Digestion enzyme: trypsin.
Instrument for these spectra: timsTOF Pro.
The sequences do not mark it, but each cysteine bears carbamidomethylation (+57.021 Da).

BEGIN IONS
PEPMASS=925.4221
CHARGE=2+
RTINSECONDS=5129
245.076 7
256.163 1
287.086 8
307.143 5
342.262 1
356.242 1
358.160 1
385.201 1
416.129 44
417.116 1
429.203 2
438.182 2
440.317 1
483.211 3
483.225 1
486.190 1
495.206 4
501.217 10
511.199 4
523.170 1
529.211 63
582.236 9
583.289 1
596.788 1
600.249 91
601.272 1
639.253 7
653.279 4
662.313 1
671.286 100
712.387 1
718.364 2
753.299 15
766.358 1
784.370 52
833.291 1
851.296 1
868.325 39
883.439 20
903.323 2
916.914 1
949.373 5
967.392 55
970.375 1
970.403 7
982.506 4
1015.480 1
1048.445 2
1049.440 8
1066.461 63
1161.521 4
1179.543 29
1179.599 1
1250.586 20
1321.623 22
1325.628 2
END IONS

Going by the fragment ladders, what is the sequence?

The uncharged mass of the precursor at m/z 925.4221 (2+) is 1848.830 Da.

y series, read from the C-terminus, starting from water plus a proton (19.018):
y2 307.143: +288.125 = maybe C(+57.02) + K; order not shown
y3 438.182: +131.039 = M
y4 495.206: +57.024 = G
y5 582.236: +87.030 = S
y6 639.253: +57.017 = G
y7 753.299: +114.046 = N
y8 868.325: +115.026 = D
y9 967.392: +99.067 = V
y10 1066.461: +99.069 = V
y11 1179.543: +113.082 = L/I
y12 1250.586: +71.043 = A
y13 1321.623: +71.037 = A
The gap from the last y ion to the whole peptide (MH+) is 528.21, which corresponds to an unassigned stretch

Take a proton (1.007) as the start and read the b series from the N-terminus:
b ion 287.086: +286.079 = an unassigned stretch
b ion 416.129: +129.043 = E
b ion 529.211: +113.082 = L/I
b ion 600.249: +71.038 = A
b ion 671.286: +71.037 = A
b ion 784.370: +113.084 = L/I
b ion 883.439: +99.069 = V
b ion 982.506: +99.067 = V

So far the sequence reads <286.079>ELAALVVDNGSGM<288.125>, with masses in place of the unread parts. I and L are not distinguished.

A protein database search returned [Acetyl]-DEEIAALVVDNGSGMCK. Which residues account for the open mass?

Gap 286.079 -> [Acetyl]-DE (286.080)
Gap 288.125 -> C[Carbamidomethyl]K (288.126)
The peptide's calculated mass is 1848.823 Da.

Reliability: near certain, 99%
Peaks accounted for: 256.163 int IAA | 287.086 b2+ | 307.143 y2+ | 416.129 b3+ | 438.182 y3+ | 495.206 y4+ | 501.217 a4+ | 511.199 b4-H2O+ | 529.211 b4+ | 582.236 y5+ | 600.249 b5+ | 639.253 y6+ | 653.279 b6-H2O+ | 671.286 b6+ | 753.299 y7+ | 766.358 b7-H2O+ | 784.370 b7+ | 851.296 y8-NH3+ | 868.325 y8+ | 883.439 b8+ | 967.392 y9+ | 982.506 b9+ | 1048.445 y10-H2O+ | 1049.440 y10-NH3+ | 1066.461 y10+ | 1179.543 y11+ | 1250.586 y12+ | 1321.623 y13+